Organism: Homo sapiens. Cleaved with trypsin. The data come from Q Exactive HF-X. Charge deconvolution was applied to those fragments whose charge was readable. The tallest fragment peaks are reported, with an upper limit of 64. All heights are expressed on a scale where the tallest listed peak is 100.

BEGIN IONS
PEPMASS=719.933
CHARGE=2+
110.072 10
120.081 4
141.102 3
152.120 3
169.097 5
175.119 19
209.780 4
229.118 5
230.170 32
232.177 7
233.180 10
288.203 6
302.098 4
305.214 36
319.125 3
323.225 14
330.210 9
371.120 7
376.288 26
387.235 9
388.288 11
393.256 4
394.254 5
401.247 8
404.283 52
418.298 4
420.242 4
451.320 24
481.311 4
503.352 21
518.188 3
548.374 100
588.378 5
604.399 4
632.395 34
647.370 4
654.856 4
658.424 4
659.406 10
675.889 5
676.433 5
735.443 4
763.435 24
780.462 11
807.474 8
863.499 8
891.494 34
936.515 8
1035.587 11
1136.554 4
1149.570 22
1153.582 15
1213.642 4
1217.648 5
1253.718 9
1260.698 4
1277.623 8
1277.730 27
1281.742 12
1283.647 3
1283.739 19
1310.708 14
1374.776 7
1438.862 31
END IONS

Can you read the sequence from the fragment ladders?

A neutral mass of 1437.851 Da follows from the precursor at m/z 719.933 with charge 2+.

Start at 19.018 (water plus a proton) and follow the y series from the C-terminus:
y1 451.320: +432.302 = K(+304.21)
y2 548.374: +97.054 = P
y3 676.433: +128.059 = Q
y4 807.474: +131.041 = M
y5 936.515: +129.041 = E
y6 1035.587: +99.072 = V
From the final y ion to the whole peptide (MH+): 403.27 = V with the terminal +304.21

b-ion series, N-terminus onward, starting at 1.007 (a proton):
b1 404.283: +403.276 = V with the terminal +304.21
b2 503.352: +99.069 = V
b3 632.395: +129.043 = E
b4 763.435: +131.040 = M
b5 891.494: +128.059 = Q
Subtract the last b ion from the whole peptide (MH+, less water): 529.35 = maybe K(+304.21) + P; order not shown

So the match is [+304.2071]-VVEMQPK[+304.2071], and its mass works out to 1437.851 Da.

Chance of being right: 0.99
Annotated peaks: [(451.32, "y1+"), (548.37, "y2+"), (676.43, "y3+"), (807.47, "y4+"), (936.52, "y5+"), (1035.59, "y6+"), (404.28, "b1+"), (503.35, "b2+"), (632.40, "b3+"), (763.44, "b4+"), (891.49, "b5+"), (658.42, "y3-H2O+"), (659.41, "y3-NH3+"), (376.29, "a1+"), (604.40, "a3+"), (735.44, "a4+"), (863.50, "a5+"), (1438.86, "p+"), (229.12, "VE internal"), (305.21, "whole tag")]